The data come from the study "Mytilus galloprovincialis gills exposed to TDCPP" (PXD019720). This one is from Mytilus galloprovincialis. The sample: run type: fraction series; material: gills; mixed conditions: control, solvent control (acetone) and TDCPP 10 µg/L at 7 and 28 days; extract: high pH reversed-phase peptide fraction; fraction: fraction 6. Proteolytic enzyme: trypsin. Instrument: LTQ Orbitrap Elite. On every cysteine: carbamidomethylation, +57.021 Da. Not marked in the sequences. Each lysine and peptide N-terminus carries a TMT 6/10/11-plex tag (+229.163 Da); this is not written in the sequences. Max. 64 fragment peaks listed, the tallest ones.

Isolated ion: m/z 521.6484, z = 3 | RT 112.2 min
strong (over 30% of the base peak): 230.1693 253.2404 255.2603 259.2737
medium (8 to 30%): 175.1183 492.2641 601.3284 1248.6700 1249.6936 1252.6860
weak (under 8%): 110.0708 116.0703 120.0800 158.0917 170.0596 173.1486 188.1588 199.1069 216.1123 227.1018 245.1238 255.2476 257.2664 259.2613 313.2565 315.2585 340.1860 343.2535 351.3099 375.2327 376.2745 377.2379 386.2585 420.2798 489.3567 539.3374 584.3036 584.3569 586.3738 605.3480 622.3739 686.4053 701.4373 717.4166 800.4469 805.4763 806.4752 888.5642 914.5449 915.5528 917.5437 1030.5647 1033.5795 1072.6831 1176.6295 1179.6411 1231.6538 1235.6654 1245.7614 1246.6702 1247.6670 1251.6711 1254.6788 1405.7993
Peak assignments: y1 +R at 175.1183, y3 +IS at 375.2327, y5 +PE at 601.3284, b1 +F at 377.2379, b2 +D at 492.2641, b3 +I at 605.3480, y1-NH3 at 158.0917, y2-NH3 at 245.1238, y5-NH3 at 584.3036, imm. F at 120.0800, intact tag at 230.1693
Possible identities:
- FDIKPEISR - 90%
Mods: only the fixed ones; Molecular formula: C66[13C]8H121N15[15N]2O19; Precursor mass error: -0.0 ppm; Cleavages seen: 6 of 8; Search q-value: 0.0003; Organism: Mytilus galloprovincialis; Measured neutral mass: 1561.923 Da; Order taken from the database: P5-E6, I7-S8